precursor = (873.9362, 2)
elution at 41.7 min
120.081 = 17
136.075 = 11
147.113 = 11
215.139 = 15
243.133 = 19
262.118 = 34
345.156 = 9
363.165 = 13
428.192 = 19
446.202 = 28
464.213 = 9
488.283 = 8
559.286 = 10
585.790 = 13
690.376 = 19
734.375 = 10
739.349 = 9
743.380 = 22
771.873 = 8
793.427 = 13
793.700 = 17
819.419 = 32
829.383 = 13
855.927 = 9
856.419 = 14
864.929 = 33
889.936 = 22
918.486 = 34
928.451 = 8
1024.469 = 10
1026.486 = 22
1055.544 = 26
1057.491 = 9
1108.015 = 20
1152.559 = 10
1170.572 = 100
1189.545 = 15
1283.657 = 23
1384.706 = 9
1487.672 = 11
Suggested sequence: FNTTIN(+0.98)HVETTNNIK (prob. 99%)
Formula: C75H119N21O27
Monoisotopic mass: 1745.8584 Da
Precursor mass error: -0.3 ppm
Explained intensity: 71%
Bonds covered: 11 of 14
Order not shown by the fragments: F1-N2
Annotated peaks: 120.081 (immonium F), 147.113 (y1), 215.139 (int TI), 262.118 (b2), 345.156 (b3-H2O), 363.165 (b3), 446.202 (b4-H2O), 464.213 (b4), 488.283 (y4), 559.286 (b5-H2O), 585.790 (y10^2), 690.376 (y6), 734.375 (y13-H2O^2), 743.380 (y13^2), 819.419 (y7), 829.383 (b7), 864.929 (prec-H2O^2), 918.486 (y8), 928.451 (b8), 1055.544 (y9), 1057.491 (b9), 1152.559 (y10-H2O), 1170.572 (y10), 1283.657 (y11), 1384.706 (y12), 1487.672 (b13)

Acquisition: The sample: organism: Lactiplantibacillus plantarum; strain: PCM 2675; material: extracellular vesicles; medium: MRS agar. The proteins were cleaved with trypsin. What were the spectra measured on? Q Exactive HF.